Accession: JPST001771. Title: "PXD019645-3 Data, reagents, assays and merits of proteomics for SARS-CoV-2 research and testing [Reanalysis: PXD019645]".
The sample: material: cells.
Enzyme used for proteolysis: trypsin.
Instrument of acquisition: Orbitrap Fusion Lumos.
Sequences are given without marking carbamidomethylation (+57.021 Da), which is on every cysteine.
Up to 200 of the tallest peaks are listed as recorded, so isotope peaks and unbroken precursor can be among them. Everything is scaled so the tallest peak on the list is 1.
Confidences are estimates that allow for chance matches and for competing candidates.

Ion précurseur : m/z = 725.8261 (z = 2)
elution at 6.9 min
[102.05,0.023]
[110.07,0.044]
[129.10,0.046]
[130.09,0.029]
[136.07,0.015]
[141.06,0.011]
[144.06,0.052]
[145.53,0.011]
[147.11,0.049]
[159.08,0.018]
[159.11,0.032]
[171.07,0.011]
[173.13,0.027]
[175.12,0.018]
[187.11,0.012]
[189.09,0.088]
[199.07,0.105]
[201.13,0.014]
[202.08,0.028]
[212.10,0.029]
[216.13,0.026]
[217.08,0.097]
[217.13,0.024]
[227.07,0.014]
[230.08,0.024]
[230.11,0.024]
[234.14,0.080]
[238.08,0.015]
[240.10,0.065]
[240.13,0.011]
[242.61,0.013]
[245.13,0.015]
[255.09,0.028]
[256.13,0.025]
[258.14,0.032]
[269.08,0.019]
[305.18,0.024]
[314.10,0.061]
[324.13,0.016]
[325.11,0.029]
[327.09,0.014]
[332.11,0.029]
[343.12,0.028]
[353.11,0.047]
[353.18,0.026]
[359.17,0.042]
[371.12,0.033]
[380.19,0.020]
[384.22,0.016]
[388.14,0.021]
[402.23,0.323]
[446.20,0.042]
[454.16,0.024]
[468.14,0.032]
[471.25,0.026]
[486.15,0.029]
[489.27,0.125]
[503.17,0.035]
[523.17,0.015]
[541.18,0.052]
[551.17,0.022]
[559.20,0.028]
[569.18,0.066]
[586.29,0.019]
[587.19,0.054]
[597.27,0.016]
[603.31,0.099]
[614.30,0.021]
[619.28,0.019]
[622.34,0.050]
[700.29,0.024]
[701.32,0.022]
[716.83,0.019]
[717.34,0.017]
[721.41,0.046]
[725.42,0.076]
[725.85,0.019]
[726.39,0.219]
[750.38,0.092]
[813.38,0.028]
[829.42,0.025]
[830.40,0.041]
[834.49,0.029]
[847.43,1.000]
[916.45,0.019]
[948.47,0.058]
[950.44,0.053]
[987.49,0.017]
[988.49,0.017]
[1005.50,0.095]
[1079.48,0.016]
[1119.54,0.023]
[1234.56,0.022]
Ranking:
1) DTDNGTPFNSPASK [secure]
Mods: none
Precursor mass error: +0.3 ppm
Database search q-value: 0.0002
Neutral mass: 1449.638 Da
Residues whose order the peaks leave open: D1-T2
Assigned peaks:
- 147.11: y1
- 234.14: y2
- 305.18: y3
- 402.23: y4
- 489.27: y5
- 603.31: y6
- 750.38: y7
- 847.43: y8
- 948.47: y9
- 1005.50: y10
- 1119.54: y11
- 1234.56: y12
- 217.08: b2
- 332.11: b3
- 503.17: b5
- 129.10: y1-18
- 130.09: y1-17
- 216.13: y2-18
- 384.22: y4-18
- 471.25: y5-18
- 829.42: y8-18
- 830.40: y8-17
- 987.49: y10-18
- 199.07: b2-18
- 314.10: b3-18
- 486.15: b5-17
- 587.19: b6-17
- 189.09: a2
- 141.06: int(GT-18)
- 159.08: int(GT)
- 202.08: int(NS)
- 217.13: int(PF-28)
- 230.08: int(DN)
- 245.13: int(PF)
- 256.13: int(GTP)
- 359.17: int(PFN)
- 388.14: int(TDNG)
- 446.20: int(PFNS)
- 614.30: int(PFNSPA)
- 988.49: y10-18 13C